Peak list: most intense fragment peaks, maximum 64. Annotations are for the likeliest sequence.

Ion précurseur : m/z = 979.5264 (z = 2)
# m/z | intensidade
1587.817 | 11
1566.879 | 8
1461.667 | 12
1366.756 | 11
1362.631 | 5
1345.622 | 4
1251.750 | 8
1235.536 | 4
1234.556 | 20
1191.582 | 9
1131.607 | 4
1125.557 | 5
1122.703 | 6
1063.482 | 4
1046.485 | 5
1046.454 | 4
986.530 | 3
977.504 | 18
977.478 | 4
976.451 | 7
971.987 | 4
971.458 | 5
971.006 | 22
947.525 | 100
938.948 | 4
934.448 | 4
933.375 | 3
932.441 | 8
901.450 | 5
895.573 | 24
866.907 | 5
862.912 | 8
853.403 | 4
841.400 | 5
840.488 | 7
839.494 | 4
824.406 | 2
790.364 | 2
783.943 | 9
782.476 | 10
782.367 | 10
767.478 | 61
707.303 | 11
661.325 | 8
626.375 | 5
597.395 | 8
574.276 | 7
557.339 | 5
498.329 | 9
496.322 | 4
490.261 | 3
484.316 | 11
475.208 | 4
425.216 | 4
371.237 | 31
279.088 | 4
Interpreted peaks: y3 = 371.237, y5 = 557.339, y7 = 767.478, y8 = 895.573, y10 = 1122.703, y11 = 1251.750, y11 2+ = 626.375, y12 = 1366.756, y14 = 1566.879, y14 2+ = 783.943, y15 2+ = 840.488, b2 = 279.088, b6 = 707.303, b9 = 1063.482, b10 = 1191.582, b14 = 1587.817, y9-NH3 2+ = 496.322, b4-H2O = 475.208, b5-H2O = 574.276, b8-NH3 = 933.375, b9-NH3 = 1046.454, p-CH4SO 2+ = 947.525, p-NH3 2+ = 971.006
Candidate sequences: {"MM(ox)LTVDENLKPLSVPVR": "60%", "M(ox)MLTVDENLKPLSVPVR": "35%"}
Positional isomers that this scan does not fully resolve.
Protein match: 26S proteasome non-ATPase regulatory subunit 2 homolog A (RPN1A, Q9SIV2); Precursor neutral mass: 1957.038 Da

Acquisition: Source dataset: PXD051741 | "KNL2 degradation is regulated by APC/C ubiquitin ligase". Organism: Arabidopsis thaliana. Conditions of this sample: extract: IgG bead affinity purification, in-gel tryptic digest. The protease used was trypsin. The instrument in this experiment was maXis.